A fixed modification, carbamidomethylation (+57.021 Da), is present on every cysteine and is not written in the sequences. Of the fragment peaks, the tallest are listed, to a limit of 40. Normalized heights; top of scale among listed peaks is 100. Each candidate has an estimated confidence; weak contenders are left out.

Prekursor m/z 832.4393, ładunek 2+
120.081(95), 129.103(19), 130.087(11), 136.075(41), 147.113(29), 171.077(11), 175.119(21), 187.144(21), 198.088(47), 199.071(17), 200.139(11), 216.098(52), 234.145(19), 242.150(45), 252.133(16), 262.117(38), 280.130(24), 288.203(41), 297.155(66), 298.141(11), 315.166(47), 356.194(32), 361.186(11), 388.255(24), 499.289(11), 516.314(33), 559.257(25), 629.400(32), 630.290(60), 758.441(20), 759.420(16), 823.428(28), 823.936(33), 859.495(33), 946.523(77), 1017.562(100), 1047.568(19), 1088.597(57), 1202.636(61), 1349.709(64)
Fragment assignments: y(1) at 147.113 | y(3) at 388.255 | y(4) at 516.314 | y(5) at 629.400 | y(6) at 758.441 | y(7) at 859.495 | y(8) at 946.523 | y(9) at 1017.562 | y(10) at 1088.597 | y(11) at 1202.636 | y(12) at 1349.709 | b(2) at 216.098 | b(3) at 315.166 | y(1)-H2O at 129.103 | y(1)-NH3 at 130.087 | y(4)-NH3 at 499.289 | b(2)-H2O at 198.088 | b(2)-NH3 at 199.071 | b(3)-H2O at 297.155 | b(3)-NH3 at 298.141 | b(5)-NH3 at 559.257 | b(6)-NH3 at 630.290 | prec-H2O 2+ at 823.428 | internal LQ at 242.150 | internal FN at 262.117 | internal VFN at 361.186 | immonium F at 120.081 | prec-H2O 2+ isotope at 823.936
Shortlist:
  QSVFNAASTELQQLK	99%
Elemental formula: C72H118N20O25 | Theoretical neutral mass: 1662.8577 Da | Bonds covered: 12 of 14 | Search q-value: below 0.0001 | Protein match: Kinesin heavy chain (Khc, P17210) | Position in protein: 543-557 | Protein's organism: Drosophila melanogaster

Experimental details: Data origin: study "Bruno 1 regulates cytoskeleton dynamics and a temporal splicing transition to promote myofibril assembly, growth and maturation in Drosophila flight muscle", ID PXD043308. The sample was obtained from Drosophila melanogaster. The sample: material: flight muscle. Proteins were proteolysed with trypsin. The peptide ions were fragmented by HCD; the mass spectrometer was Q Exactive HF.